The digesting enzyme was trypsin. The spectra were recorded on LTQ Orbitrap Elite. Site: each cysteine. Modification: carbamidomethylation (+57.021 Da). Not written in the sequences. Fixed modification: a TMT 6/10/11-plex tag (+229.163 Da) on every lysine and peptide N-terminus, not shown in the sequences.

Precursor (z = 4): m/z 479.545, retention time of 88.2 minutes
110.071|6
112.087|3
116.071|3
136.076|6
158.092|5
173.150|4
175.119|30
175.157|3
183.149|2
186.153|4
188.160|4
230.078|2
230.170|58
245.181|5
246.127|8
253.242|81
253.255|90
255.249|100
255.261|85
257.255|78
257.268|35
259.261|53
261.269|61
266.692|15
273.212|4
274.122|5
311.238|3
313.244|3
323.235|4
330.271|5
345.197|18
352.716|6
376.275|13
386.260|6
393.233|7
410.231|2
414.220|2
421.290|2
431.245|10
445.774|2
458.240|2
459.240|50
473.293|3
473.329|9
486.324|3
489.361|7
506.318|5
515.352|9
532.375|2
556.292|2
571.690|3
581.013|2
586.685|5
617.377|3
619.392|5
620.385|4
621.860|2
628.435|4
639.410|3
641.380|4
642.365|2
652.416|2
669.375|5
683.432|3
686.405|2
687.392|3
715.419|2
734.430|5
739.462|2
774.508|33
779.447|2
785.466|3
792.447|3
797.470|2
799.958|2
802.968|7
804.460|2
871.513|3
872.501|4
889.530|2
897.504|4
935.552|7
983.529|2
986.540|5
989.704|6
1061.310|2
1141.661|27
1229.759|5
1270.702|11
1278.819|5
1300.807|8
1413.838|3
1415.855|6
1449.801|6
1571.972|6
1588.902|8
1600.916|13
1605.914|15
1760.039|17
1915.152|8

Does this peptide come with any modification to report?
No modification to report.

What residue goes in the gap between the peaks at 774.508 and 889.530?
The difference is 115.022, which corresponds to aspartate (D), residue mass 115.027.

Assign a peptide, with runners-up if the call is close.
DNPLKDELKR (99%)

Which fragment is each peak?
immonium R-17	112.087
y1-17	158.092
y1	175.119
whole tag	230.170
y2^2+	266.692
y3^2+	323.235
b1	345.197
a2	431.245
b2	459.240
y2-17	515.352
y2	532.375
b3	556.292
y3-17	628.435
a4	641.380
b4	669.375
y4	774.508
y5-18	871.513
y5-17	872.501
y5	889.530
b6	1141.661
y6-17	1229.759
b7	1270.702
precursor	1915.152

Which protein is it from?
Leucine-rich repeat-containing protein 59 (MGAL_10B014309, A0A8B6ELV7), residues 112 to 121.

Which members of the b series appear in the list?
b1, b2, b3, b4, b6 and b7.